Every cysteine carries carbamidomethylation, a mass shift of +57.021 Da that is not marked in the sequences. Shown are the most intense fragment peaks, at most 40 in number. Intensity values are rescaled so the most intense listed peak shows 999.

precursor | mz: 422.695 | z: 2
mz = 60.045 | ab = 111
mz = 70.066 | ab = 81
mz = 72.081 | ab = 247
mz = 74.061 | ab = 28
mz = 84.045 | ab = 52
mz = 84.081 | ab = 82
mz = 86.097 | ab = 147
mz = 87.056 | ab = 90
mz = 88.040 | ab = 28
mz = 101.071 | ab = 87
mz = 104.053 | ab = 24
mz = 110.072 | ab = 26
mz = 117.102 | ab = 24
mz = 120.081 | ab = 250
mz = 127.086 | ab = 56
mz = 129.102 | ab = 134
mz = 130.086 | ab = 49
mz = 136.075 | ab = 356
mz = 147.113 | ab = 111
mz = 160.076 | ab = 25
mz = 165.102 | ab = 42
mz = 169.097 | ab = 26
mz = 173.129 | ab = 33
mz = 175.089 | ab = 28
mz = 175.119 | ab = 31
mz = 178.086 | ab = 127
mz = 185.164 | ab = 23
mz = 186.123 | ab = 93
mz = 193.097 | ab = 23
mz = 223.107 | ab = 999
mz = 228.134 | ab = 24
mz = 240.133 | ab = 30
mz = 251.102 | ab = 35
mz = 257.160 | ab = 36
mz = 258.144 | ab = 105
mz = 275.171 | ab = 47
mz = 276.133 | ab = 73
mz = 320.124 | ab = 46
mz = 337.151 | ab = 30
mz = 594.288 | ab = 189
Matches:
1. SYGDFQK: 80%
Observed mass: 843.375 Da
Matched peaks: 60.05 a1 | 84.05 Imm-Q-17 | 84.08 Imm-K-17 | 88.04 Imm-D | 101.07 Imm-Q | 120.08 Imm-F | 129.10 y1-18 | 130.09 y1-17 | 136.08 Imm-Y | 147.11 y1 | 223.11 a2 | 251.10 b2 | 257.16 y2-18 | 258.14 y2-17 | 275.17 y2 | 276.13 internal FQ | 320.12 internal GDF | 594.29 y5

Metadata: Sample: Glycine max. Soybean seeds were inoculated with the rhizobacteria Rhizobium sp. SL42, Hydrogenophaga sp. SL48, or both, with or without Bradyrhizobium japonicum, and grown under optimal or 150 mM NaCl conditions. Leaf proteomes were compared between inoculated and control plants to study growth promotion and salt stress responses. Leaf protein extracted with a plant total protein kit after methanol/acetone washes, tryptic digestion, shotgun LC-MS/MS on Orbitrap, Mascot search against soybean RefSeq. Recorded for this sample: material: leaf; setting: growth chamber, vermiculite; time: 28 days after planting. The digest was prepared with trypsin. Recorded on Q Exactive HF.